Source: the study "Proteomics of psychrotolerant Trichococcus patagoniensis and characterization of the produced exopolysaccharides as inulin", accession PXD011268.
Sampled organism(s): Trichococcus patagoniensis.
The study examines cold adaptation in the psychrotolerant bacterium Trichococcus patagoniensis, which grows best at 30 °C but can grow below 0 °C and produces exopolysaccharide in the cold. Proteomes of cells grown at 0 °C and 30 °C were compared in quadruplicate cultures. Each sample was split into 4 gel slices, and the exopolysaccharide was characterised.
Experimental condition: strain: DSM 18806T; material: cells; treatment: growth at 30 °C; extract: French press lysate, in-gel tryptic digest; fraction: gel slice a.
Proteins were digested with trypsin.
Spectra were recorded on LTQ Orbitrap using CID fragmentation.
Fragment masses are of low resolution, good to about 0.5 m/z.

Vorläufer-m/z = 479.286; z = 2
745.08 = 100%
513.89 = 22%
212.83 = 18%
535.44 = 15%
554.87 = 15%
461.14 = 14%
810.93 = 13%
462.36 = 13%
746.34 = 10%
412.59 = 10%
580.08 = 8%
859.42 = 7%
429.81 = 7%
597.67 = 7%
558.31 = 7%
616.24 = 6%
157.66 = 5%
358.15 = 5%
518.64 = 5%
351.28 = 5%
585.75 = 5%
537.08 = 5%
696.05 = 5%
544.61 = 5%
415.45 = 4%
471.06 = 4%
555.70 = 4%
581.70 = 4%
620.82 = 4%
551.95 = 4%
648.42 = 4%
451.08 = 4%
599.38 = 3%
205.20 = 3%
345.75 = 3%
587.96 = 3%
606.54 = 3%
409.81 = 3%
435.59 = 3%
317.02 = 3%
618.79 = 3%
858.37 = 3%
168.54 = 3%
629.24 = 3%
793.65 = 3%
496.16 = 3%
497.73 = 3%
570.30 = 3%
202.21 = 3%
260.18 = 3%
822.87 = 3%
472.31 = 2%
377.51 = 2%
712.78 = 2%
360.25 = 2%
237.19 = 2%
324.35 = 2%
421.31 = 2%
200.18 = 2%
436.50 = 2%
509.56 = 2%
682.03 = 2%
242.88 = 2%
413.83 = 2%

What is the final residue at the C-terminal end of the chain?
Lysine, symbol K.

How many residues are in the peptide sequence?
A total of 8 residues.

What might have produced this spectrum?
VIEENLLK, confident

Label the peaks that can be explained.
745.08: y6; 212.83: b2; 616.24: y5; 471.06: b4; 858.37: y7; 260.18: y2

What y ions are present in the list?
y2, y5, y6 and y7.

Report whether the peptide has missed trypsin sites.
None present.

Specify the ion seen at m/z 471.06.
That peak, m/z 471.06, is b4: the first 4 residues (VIEE), charge 1+.

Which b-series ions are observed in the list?
b2 and b4.